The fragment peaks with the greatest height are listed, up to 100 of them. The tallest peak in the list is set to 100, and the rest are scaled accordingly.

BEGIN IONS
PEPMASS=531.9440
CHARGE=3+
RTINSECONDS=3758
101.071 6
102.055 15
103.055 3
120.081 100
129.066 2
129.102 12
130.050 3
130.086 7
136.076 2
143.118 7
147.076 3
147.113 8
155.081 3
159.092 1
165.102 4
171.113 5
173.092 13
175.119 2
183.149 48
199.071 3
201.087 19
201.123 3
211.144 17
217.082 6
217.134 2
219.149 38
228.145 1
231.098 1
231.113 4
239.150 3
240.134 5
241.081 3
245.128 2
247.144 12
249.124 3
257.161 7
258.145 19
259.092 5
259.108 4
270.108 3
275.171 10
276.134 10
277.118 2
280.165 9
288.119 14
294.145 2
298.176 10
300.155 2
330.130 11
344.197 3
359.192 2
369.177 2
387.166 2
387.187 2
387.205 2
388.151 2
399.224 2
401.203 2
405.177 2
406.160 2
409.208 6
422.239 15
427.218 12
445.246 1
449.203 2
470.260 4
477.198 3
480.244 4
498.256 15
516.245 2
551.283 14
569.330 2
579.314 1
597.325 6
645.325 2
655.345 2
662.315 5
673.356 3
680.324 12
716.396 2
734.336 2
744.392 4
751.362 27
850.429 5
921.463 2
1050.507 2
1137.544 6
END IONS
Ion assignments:
147.11,y1 +K
275.17,y2 +Q
422.24,y3 +F
551.28,y4 +E
680.32,y5 +E
751.36,y6 +A
850.43,y7 +V
921.46,y8 +A
1050.51,y9 +E
1137.54,y10 +S
247.14,b2 +VF
344.20,b3 +P
673.36,b6 +ISE
744.39,b7 +A
129.10,y1-H2O
130.09,y1-NH3
257.16,y2-H2O
258.15,y2-NH3
662.32,y5-H2O
734.34,y6-NH3
655.35,b6-H2O
219.15,a2
716.40,a7
143.12,internal AV-CO
171.11,internal AV
173.09,internal EA-CO
183.15,internal PI-CO
199.07,internal SE-H2O
201.09,internal EA
201.12,internal IS
211.14,internal PI
217.08,internal SE
217.13,internal FP-CO
231.10,internal EE-CO
241.08,internal EE-H2O
245.13,internal FP
249.12,internal EF-CO
259.09,internal EE
259.11,internal EF-H2O
270.11,internal SEA-H2O
276.13,internal FQ
277.12,internal EF
280.17,internal PIS-H2O
288.12,internal SEA
298.18,internal PIS
300.16,internal EAV
330.13,internal AEE
387.17,internal EFQ-H2O
387.19,internal SEAV
388.15,internal EEF-H2O
401.20,internal ISEA
405.18,internal EFQ
406.16,internal EEF
427.22,internal PISE
445.25,internal FPIS
477.20,internal AEEF
498.26,internal PISEA
597.33,internal PISEAV
101.07,Imm-Q
102.06,Imm-E
120.08,Imm-F
Candidates:
#1 VFPISEAVAEEFQK (0.99)
PTMs: none
Chemical formula: C74H112N16O23
Error: +1.0 ppm
Share of listed intensity explained: 90%
Backbone bonds with an ion: 12 of 13
Species: Synechococcus elongatus
Observed mass: 1592.810 Da

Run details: Species: Synechococcus elongatus PCC 7942 = FACHB-805. Experimental condition: strain: PCC 7942; material: isolated thylakoid membranes; genotype: wild type; medium: BG11; treatment: growth light (40 µmol photons m-2 s-1); time: 14 days. For digestion, trypsin was used. What were the spectra measured on? Q Exactive.